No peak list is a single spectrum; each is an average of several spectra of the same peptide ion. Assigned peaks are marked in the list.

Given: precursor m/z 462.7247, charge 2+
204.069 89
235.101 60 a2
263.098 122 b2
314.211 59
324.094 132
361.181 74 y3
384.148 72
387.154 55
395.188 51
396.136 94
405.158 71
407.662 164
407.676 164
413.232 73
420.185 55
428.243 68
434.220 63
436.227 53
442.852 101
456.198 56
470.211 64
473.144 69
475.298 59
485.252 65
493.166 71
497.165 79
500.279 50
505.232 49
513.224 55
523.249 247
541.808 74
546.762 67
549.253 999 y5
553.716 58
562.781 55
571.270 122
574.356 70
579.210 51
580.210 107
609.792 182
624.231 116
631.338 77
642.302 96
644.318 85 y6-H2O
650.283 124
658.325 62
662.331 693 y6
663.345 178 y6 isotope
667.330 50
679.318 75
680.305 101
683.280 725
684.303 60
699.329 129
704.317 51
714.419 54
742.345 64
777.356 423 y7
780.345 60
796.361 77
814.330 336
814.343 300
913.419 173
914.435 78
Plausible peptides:
1. FDISTGER (confidence 0.99)
Modified residues: none; Formula: C39H61N11O15; Monoisotopic mass: 923.4349 Da; Order not shown by the fragments: S4-T5, G6-R8

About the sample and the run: This one is from Zea mays. How were the ions fragmented? By CID.